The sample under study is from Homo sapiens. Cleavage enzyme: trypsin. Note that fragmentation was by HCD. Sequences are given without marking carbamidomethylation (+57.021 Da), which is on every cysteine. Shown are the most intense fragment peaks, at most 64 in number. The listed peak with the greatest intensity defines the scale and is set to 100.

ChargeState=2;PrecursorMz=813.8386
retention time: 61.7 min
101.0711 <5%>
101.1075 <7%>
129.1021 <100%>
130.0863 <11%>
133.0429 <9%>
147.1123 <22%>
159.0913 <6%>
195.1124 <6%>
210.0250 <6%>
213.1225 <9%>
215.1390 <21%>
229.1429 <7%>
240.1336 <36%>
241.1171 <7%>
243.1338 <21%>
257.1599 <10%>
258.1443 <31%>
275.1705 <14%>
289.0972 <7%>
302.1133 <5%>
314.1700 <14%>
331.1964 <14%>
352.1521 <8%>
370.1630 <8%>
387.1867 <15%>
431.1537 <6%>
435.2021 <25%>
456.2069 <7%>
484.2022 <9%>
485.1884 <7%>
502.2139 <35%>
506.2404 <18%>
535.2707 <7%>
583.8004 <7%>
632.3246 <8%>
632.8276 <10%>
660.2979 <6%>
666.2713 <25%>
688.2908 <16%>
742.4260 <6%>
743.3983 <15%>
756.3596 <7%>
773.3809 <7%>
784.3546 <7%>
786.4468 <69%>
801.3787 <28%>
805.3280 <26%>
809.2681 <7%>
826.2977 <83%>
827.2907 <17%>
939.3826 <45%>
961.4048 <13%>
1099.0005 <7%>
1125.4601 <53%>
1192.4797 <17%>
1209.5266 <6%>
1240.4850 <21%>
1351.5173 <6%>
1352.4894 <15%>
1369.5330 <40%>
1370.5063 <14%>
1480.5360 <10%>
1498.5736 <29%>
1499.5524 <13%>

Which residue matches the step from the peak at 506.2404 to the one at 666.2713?
The spacing comes out at 160.0309. That corresponds to cysteine (C) with carbamidomethylation, residue mass 160.0306.

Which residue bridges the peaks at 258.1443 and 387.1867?
Gap 129.0424: glutamate (E), residue mass 129.0426.

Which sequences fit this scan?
{"KEEDWICCACQK": "confident"}

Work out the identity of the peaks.
imm Q 101.0711
a1 101.1075
y1-H2O 129.1021
y1-NH3 130.0863
imm C(cam) 133.0429
y1 147.1123
imm W 159.0913
b2-H2O 240.1336
b2-NH3 241.1171
y2-H2O 257.1599
b2 258.1443
y2 275.1705
int. CQ 289.0972
int. DW 302.1133
b3-NH3 370.1630
b3 387.1867
int. EDW 431.1537
y3 435.2021
b4-H2O 484.2022
b4-NH3 485.1884
b4 502.2139
y4 506.2404
a5 660.2979
y5 666.2713
b5 688.2908
a6 773.3809
b6-NH3 784.3546
b6 801.3787
p-NH3^2+ 805.3280
y6-NH3 809.2681
y6 826.2977
y7 939.3826
b7 961.4048
y8 1125.4601
b9 1192.4797
y9 1240.4850
y10-H2O 1351.5173
b10 1352.4894
y10 1369.5330
y11 1498.5736

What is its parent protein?
Myelin-associated oligodendrocyte basic protein (MOBP, Q13875), residues 56 to 67.

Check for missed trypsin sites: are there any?
Yes: after K1 (1 in all).